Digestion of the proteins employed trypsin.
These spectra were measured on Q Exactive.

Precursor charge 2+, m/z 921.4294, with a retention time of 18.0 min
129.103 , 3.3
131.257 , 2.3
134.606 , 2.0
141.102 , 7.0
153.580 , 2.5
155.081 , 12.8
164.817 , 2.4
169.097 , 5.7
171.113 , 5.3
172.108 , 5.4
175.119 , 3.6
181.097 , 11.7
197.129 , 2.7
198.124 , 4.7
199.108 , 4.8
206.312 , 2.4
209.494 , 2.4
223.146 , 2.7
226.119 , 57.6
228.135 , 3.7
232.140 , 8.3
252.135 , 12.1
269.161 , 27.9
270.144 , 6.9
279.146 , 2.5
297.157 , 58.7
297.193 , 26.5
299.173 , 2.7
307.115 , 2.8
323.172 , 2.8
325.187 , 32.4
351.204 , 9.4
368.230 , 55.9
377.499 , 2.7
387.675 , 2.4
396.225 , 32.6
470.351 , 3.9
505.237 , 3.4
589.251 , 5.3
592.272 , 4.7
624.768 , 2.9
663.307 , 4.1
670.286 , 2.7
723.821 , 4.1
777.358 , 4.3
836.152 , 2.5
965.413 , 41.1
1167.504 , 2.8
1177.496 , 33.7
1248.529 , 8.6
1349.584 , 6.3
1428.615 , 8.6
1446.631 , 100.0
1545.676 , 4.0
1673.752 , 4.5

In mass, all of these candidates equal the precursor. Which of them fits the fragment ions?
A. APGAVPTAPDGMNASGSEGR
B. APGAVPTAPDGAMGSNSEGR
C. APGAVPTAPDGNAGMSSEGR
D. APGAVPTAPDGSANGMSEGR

A fits best.

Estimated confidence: 0.99
Fragment annotation: {"a2": 141.10, "int. PG": 155.08, "b2": 169.10, "int. AV": 171.11, "y1": 175.12, "int. PT-18": 181.10, "int. VP": 197.13, "a3": 198.12, "int. PT": 199.11, "b3": 226.12, "int. GAV": 228.14, "y2": 232.14, "int. PTA-18": 252.14, "a4": 269.16, "int. PTA": 270.14, "b4-18": 279.15, "b4": 297.16, "int. PGAV": 325.19, "a5": 368.23, "b5": 396.23, "y5": 505.24, "y12(2+)": 589.25, "y6": 592.27, "y13(2+)": 624.77, "y7": 663.31, "y15(2+)": 723.82, "y8": 777.36, "y10": 965.41, "y12": 1177.50, "y13": 1248.53, "y14": 1349.58, "y15-18": 1428.62, "y15": 1446.63, "y18": 1673.75}